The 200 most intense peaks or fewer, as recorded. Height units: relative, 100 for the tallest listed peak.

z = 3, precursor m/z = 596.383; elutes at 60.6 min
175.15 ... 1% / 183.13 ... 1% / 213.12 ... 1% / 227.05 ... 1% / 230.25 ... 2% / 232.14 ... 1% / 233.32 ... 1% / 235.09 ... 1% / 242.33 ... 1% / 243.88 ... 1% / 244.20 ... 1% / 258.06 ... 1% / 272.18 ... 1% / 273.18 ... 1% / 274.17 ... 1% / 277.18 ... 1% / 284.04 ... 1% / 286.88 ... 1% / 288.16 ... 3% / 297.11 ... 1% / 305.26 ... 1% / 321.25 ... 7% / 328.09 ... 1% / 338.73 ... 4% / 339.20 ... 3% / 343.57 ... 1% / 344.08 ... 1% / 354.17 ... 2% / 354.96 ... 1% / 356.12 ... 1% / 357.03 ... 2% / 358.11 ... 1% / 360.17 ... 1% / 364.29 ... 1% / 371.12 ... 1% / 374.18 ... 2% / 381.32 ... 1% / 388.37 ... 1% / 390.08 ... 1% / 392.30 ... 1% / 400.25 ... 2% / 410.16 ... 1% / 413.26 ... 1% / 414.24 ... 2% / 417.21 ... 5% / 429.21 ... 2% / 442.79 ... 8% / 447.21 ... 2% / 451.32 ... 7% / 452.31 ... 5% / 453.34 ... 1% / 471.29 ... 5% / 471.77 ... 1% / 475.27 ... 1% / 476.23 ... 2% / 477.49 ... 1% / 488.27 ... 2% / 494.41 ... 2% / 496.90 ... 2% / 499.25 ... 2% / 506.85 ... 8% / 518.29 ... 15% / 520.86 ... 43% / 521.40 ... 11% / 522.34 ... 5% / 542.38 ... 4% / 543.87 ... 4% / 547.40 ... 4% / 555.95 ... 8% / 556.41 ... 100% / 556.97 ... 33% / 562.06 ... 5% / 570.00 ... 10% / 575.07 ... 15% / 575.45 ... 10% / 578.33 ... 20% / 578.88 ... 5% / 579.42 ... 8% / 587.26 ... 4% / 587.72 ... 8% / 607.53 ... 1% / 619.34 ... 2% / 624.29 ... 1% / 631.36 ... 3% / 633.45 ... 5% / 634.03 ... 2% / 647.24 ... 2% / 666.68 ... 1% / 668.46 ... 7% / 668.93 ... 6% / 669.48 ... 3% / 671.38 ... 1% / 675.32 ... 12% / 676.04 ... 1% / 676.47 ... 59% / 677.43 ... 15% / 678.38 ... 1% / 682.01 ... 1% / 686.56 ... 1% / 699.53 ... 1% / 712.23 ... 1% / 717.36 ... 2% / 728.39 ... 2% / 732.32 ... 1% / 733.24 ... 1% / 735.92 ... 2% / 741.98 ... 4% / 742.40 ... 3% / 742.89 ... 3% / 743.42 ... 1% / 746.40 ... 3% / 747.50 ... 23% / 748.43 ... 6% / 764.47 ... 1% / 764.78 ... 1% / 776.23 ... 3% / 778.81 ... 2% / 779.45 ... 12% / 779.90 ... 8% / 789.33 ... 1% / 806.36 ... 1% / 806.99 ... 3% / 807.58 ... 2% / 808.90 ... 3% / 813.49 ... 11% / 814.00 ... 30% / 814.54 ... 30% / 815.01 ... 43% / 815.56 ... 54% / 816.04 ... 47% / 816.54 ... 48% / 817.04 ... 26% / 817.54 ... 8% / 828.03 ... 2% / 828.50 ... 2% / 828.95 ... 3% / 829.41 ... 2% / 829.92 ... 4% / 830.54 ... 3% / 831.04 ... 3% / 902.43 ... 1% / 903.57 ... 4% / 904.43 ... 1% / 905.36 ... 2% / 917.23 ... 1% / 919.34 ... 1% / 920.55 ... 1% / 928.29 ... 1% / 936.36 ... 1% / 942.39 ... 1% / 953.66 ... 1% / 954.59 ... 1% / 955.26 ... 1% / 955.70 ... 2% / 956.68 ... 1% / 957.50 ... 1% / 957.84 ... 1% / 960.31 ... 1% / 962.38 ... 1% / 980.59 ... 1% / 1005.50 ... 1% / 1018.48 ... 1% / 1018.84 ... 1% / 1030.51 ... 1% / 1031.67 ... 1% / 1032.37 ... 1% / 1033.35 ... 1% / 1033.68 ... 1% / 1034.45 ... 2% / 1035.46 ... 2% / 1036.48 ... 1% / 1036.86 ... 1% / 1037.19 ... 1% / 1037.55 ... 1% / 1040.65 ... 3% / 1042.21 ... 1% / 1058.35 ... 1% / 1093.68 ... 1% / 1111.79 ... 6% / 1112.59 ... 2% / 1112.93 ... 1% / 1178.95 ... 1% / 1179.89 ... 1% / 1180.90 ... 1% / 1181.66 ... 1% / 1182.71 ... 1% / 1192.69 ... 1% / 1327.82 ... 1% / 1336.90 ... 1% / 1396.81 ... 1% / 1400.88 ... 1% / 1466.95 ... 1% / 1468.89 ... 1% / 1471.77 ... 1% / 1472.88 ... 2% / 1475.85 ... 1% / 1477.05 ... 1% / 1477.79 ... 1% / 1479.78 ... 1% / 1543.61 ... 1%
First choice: [+304.2071]-FK[+304.2071]GVAPGAK[+304.2071] 0.99
Mods: a TMTpro tag on the N-terminus, a TMTpro tag on K2 and a TMTpro tag on K9 | Formula: C65[13C]21H142N14[15N]6O19 | Calculated mass: 1786.1287 Da | Backbone bonds with an ion: 7 of 8 | Precursor neutral mass: 1786.127 Da
Annotated peaks:
y1: 451.32
y4: 676.47
y4^2: 338.73
y5: 747.50
y7: 903.57
y8^2: 668.46
b2^2: 442.79
b3^2: 471.29
b4: 1040.65
b4^2: 520.86
b5: 1111.79
b5^2: 556.41
b7^2: 633.45
y4 13C: 677.43
y5 13C: 748.43
y7 13C: 904.43
b5 13C: 1112.59

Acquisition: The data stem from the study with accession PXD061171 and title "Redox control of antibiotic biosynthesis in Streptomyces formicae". The sample analysed here came from Streptomyces formicae. The sample: material: whole-cell biomass; medium: SFM agar; time: 5 days growth. Proteins were subjected to digestion with trypsin. Fragmentation was carried out by CID, with Orbitrap Eclipse as the instrument. MS2 resolution: low (0.5 m/z tolerance).